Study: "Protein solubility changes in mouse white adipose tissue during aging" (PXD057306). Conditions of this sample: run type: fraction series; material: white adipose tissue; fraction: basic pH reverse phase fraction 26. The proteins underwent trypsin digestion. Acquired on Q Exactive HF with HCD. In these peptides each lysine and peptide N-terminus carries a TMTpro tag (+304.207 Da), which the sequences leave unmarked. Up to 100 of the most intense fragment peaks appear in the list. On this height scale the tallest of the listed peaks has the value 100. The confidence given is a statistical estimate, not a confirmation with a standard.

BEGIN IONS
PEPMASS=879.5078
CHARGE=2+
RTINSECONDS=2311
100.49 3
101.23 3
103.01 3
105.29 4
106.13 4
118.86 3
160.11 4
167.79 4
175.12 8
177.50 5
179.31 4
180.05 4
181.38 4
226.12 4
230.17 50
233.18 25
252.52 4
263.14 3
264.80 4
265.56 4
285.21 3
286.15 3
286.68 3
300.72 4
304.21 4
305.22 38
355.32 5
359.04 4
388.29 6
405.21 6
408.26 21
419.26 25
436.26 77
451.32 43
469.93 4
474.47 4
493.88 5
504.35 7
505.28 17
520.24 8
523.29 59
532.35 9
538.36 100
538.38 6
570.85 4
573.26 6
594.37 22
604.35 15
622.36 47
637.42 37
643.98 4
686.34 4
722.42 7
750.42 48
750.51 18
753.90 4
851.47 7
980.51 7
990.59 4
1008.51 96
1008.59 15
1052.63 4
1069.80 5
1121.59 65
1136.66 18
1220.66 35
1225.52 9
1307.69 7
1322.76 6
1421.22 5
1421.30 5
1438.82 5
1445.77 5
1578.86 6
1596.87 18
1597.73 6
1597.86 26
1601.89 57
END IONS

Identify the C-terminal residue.
That is lysine (K).

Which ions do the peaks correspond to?
451.32 (y1), 538.36 (y2), 637.42 (y3), 750.51 (y4), 1008.59 (y6), 1136.66 (y7), 1322.76 (y9), 436.26 (b1), 523.29 (b2), 622.36 (b3), 750.42 (b4), 1008.51 (b6), 1121.59 (b7), 1220.66 (b8), 1307.69 (b9), 990.59 (y6-H2O), 505.28 (b2-H2O), 604.35 (b3-H2O), 408.26 (a1), 594.37 (a3), 722.42 (a4), 980.51 (a6), 305.22 (tag ion)

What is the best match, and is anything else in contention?
MSVQEEIVSK
Confidence in the match: high

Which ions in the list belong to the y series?
y1, y2, y3, y4, y6, y7 and y9.